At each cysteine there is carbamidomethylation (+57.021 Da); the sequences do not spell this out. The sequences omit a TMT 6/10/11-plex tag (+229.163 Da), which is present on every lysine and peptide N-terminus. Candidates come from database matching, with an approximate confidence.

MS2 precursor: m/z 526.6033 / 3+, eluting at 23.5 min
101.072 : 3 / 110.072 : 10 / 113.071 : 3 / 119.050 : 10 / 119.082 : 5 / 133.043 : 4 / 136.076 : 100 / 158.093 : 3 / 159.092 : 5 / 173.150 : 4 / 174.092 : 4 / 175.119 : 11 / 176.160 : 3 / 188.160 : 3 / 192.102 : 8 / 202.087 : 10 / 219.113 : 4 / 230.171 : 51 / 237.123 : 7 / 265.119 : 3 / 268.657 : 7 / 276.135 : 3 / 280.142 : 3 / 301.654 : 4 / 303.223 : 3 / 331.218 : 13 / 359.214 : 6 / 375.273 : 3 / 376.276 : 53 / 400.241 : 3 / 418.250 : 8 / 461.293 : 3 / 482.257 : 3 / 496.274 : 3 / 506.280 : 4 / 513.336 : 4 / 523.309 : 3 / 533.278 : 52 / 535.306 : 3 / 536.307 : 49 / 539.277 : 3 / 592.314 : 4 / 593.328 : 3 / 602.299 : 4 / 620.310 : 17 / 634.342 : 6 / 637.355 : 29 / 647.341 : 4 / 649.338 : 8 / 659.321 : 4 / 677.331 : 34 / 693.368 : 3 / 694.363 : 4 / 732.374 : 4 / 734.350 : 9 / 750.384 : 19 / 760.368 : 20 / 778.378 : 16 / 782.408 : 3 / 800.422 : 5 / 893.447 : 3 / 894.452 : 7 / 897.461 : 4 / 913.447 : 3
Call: TSDSGTYTCK (0.99)
PTMs: only the fixed ones
Chemical formula: C60[13C]8H110N14[15N]2O24S
Calculated mass: 1576.7809 Da
Error: +4.6 ppm
Explained intensity: 74%
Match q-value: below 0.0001
Species: Mus musculus
Neutral mass: 1576.788 Da
Marked peaks: 133.04 immonium C(cam); 136.08 immonium Y; 230.17 intact tag; 237.12 internal TY-CO; 265.12 internal TY; 268.66 y2^2; 303.22 a1; 331.22 b1; 376.28 y1; 400.24 b2-H2O; 418.25 b2; 533.28 b3; 536.31 y2; 592.31 a4; 602.30 b4-H2O; 620.31 b4; 637.36 y3; 649.34 a5; 659.32 b5-H2O; 677.33 b5; 750.38 a6; 760.37 b6-H2O; 778.38 b6; 782.41 y4-H2O; 800.42 y4

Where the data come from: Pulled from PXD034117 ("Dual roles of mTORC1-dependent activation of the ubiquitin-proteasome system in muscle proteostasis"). organism=Mus musculus. Recorded for this sample: material: skeletal muscle. The peptides result from digestion with trypsin. The mass spectrometer used for acquisition was Q Exactive HF.